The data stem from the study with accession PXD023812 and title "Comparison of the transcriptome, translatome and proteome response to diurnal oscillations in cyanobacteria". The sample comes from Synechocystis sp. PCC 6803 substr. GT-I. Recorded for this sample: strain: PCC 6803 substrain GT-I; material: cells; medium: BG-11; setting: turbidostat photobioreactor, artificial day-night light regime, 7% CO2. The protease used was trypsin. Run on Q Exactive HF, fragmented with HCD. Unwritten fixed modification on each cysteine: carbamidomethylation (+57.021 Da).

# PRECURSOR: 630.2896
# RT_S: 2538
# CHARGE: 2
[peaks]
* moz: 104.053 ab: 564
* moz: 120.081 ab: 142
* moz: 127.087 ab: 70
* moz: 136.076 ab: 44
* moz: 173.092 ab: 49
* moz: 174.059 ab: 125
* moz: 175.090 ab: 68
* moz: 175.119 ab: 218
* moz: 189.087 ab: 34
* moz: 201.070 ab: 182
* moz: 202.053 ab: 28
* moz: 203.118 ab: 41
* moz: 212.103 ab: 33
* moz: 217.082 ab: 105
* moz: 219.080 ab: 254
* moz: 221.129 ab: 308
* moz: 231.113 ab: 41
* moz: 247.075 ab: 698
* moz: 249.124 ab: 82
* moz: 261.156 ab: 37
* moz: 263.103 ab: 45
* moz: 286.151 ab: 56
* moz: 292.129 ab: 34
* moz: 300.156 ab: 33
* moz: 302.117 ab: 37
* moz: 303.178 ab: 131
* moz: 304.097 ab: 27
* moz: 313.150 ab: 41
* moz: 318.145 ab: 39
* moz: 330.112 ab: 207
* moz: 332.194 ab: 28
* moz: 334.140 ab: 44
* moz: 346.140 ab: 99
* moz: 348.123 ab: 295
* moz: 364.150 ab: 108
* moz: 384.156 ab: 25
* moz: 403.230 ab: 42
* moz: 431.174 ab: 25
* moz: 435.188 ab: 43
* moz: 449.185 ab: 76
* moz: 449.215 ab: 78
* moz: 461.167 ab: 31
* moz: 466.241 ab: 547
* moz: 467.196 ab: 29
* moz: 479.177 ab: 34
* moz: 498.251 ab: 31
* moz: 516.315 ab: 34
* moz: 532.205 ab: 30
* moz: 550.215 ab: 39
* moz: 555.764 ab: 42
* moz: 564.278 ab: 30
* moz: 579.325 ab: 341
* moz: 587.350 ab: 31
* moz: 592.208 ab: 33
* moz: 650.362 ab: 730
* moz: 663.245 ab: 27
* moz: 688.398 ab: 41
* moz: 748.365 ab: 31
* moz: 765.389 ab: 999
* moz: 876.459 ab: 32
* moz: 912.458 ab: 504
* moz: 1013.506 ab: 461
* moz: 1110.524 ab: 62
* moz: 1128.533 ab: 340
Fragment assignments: 175.119 -> y1, 303.178 -> y2, 466.241 -> y3, 579.325 -> y4, 650.362 -> y5, 765.389 -> y6, 912.458 -> y7, 1013.506 -> y8, 1128.533 -> y9, 247.075 -> b2, 348.123 -> b3, 286.151 -> y2-NH3, 449.215 -> y3-NH3, 748.365 -> y6-NH3, 498.251 -> y8-H2O++, 1110.524 -> y9-H2O, 555.764 -> y9-H2O++, 330.112 -> b3-H2O, 592.208 -> b5-H2O, 663.245 -> b6-H2O, 219.080 -> a2, 189.087 -> int DT-CO, 217.082 -> int DT, 221.129 -> int TF-CO, 231.113 -> int TF-H2O, 249.124 -> int TF, 263.103 -> int FD, 292.129 -> int YQ, 300.156 -> int DAI, 334.140 -> int FDA, 346.140 -> int DTF-H2O, 364.150 -> int DTF, 435.188 -> int TFDA, 479.177 -> int DTFD, 104.053 -> Imm-M, 120.081 -> Imm-F, 136.076 -> Imm-Y
Peptide call: MDTFDAIYQR (secure, 99%)
Mods: none | Elemental formula: C55H82N14O18S | Calculated mass: 1258.5652 Da | Backbone bonds with an ion: 9 of 9 | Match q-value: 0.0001 | Stretches of unproven order: none